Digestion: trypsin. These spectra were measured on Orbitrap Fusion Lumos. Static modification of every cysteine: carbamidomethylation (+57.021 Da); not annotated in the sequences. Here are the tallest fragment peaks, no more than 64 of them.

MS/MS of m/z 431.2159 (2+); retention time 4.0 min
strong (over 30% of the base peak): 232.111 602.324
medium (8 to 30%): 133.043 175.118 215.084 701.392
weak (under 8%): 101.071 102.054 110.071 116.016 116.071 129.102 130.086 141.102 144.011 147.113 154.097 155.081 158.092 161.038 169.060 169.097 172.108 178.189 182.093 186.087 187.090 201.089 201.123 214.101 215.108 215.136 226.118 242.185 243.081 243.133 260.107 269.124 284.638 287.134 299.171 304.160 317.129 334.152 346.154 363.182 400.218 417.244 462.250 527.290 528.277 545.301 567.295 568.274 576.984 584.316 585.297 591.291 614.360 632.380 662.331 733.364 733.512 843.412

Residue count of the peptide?
Residue count: 7.

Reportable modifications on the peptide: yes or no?
No modification to report.

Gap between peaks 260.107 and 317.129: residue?
Gap of 57.022 observed, consistent with residue mass 57.021 for glycine (G).

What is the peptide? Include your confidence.
1. CVGQIER	secure, 99%

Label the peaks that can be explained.
imm(Q)	101.071
imm(E)	102.054
a1	133.043
y1-NH3	158.092
y1	175.118
int(GQ)	186.087
int(IE-CO)	215.136
a2	232.111
int(IE)	243.133
b2	260.107
y2-NH3	287.134
int(GQI)	299.171
y2	304.160
b3	317.129
y3-NH3	400.218
y3	417.244
y4-H2O	527.290
y4-NH3	528.277
y4	545.301
y5-H2O	584.316
y5-NH3	585.297
y5	602.324
y6	701.392